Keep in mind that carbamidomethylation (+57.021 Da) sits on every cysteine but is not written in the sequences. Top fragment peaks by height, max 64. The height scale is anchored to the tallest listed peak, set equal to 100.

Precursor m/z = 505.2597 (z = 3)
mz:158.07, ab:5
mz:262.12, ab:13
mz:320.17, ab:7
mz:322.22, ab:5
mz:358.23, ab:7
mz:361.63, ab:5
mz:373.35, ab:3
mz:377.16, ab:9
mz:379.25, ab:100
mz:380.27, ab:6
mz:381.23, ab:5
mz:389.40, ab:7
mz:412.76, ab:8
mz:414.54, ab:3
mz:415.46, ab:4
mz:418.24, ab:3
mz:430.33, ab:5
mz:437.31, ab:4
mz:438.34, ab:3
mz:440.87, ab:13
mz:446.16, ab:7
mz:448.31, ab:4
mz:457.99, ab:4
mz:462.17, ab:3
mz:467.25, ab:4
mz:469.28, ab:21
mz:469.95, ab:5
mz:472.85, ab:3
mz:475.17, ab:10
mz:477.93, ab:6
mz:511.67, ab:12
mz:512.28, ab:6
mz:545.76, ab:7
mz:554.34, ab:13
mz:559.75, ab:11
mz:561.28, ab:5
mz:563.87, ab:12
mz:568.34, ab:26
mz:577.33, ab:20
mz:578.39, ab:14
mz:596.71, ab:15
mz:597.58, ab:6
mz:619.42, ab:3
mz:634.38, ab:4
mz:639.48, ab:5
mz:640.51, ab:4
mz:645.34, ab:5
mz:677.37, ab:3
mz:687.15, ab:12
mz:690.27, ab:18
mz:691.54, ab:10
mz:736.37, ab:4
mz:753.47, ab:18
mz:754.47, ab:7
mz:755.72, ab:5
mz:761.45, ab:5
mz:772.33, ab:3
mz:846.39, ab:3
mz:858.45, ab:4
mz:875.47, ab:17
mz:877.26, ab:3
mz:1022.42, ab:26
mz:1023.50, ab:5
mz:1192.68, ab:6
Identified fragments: 322.22 = y2; 379.25 = y3; 639.48 = y5; 753.47 = y6; 377.16 = y6^2; 412.76 = y7^2; 469.28 = y8^2; 446.16 = b5; 577.33 = b6; 690.27 = b7; 761.45 = b8; 875.47 = b9; 1022.42 = b10; 511.67 = b10^2; 568.34 = b11^2; 1192.68 = b12; 596.71 = b12^2; 858.45 = b9-NH3; 262.12 = a3; 418.24 = a5; 380.27 = y3 M+1; 754.47 = y6 M+1; 1023.50 = b10 M+1
Possible identities:
  AAM[Oxidation]VGMLANFLGFR [moderate]
  AAMVGM[Oxidation]LANFLGFR [very weak]
The peaks do not settle the modification site.
Protein: Angiotensinogen (AGT, P01019) | Protein positions: 94-107

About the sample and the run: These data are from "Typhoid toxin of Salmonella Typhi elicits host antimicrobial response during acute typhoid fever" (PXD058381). This one is from Homo sapiens. Sample details: material: blood plasma, immunodepleted of 14 abundant proteins. For digestion, trypsin was used. MS instrument: LTQ Orbitrap Elite | fragmentation: CID. Expect fragment mass errors of up to 0.5 m/z.